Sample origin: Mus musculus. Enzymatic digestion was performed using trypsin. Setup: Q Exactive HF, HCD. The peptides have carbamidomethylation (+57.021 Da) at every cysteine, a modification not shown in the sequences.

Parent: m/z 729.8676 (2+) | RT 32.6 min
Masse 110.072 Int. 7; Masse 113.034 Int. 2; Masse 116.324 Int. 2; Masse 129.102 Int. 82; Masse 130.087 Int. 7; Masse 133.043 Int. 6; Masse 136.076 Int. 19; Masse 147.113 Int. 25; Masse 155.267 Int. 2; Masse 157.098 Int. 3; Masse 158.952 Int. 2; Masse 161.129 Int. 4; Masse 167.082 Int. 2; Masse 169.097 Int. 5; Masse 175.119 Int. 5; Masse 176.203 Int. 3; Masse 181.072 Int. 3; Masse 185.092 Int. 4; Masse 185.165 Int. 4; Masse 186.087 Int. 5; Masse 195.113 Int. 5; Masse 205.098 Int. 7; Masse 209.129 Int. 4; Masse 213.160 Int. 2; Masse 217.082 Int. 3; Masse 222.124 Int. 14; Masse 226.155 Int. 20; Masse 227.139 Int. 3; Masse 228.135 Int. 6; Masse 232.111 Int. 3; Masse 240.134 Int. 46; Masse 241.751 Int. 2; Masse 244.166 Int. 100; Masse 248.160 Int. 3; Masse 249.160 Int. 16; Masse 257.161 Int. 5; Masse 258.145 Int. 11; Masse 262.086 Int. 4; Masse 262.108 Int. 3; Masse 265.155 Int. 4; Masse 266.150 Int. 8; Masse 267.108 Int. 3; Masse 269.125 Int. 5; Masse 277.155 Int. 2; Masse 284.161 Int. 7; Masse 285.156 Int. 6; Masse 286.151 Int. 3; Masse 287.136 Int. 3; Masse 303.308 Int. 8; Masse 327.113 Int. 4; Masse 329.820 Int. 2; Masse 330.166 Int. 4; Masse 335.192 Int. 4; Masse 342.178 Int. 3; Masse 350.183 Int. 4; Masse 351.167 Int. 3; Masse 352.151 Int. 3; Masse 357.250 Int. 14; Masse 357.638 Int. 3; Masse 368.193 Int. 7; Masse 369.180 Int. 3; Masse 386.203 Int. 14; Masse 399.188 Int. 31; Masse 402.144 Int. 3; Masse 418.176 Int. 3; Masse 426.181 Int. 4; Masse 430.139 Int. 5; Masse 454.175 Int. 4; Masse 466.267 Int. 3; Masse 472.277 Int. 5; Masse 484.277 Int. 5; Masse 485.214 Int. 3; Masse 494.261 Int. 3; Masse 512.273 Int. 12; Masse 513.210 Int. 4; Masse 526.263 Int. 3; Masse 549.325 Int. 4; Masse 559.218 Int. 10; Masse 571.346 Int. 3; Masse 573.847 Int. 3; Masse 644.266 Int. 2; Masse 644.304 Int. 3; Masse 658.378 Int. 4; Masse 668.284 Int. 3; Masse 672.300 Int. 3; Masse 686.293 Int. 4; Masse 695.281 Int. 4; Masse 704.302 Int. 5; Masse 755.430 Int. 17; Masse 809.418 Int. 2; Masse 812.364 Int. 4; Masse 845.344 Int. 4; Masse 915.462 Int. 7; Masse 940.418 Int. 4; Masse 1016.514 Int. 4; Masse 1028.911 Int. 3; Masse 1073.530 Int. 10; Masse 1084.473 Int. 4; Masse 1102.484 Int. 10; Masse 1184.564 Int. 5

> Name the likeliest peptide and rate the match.
EKQGTCPSVDIPK (high)

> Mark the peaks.
244.166 -> y2, 129.102 -> y1-H2O, 240.134 -> b2-H2O, 399.188 -> PSVD internal, 147.113 -> y1, 226.155 -> y2-H2O, 755.430 -> y7, 386.203 -> b3, 357.250 -> y3, 512.273 -> PSVDI internal, 258.145 -> b2, 1073.530 -> y10, 1102.484 -> b10, 266.150 -> PSV-H2O internal, 915.462 -> y8, 368.193 -> b3-H2O, 130.087 -> y1-NH3, 284.161 -> PSV internal, 133.043 -> C(cam) immonium, 269.125 -> QGT-H2O internal, 1184.564 -> y11-NH3, 186.087 -> QG internal, 472.277 -> y4, 257.161 -> KQ internal, 704.302 -> b6, 686.293 -> b6-H2O, 1016.514 -> y9, 1084.473 -> b10-H2O, 185.092 -> PS internal, 262.086 -> TC internal, 658.378 -> y6, 526.263 -> b5-H2O, 227.139 -> y2-NH3, 287.136 -> QGT internal, 157.098 -> PS-CO internal, 369.180 -> b3-NH3, 571.346 -> y5, 167.082 -> PS-H2O internal

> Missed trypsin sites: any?
1, after K2.